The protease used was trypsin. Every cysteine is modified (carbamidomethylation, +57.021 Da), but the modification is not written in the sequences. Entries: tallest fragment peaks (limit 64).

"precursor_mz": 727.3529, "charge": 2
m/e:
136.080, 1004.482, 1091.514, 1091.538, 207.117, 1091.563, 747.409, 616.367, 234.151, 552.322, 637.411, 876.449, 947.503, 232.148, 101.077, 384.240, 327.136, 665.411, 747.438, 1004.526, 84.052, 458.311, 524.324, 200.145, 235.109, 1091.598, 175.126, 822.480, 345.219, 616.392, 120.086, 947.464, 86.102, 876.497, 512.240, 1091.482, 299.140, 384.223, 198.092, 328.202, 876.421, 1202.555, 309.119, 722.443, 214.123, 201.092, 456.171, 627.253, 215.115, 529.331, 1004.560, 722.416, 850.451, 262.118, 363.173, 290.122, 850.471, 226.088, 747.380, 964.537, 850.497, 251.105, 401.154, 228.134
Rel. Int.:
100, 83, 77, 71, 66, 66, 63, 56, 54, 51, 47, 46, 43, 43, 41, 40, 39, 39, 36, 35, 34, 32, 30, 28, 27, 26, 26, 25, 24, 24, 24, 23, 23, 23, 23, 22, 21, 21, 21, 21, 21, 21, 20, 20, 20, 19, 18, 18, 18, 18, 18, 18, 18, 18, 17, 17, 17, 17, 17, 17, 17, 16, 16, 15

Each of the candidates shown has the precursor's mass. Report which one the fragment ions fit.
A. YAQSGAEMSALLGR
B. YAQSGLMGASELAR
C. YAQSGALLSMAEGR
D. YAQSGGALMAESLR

YAQSGAEMSALLGR, choice A.

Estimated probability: 99%
Matched peaks: 175.126 y1, 232.148 y2, 345.219 y3, 458.311 y4, 529.331 y5, 616.367 y6, 747.409 y7, 876.449 y8, 947.503 y9, 1004.526 y10, 1091.563 y11, 235.109 b2, 363.173 b3, 215.115 y2-NH3, 328.202 y3-NH3, 1202.555 y12-NH3, 1091.482 b11-H2O, 136.080 a1, 207.117 a2, 290.122 int(MSA)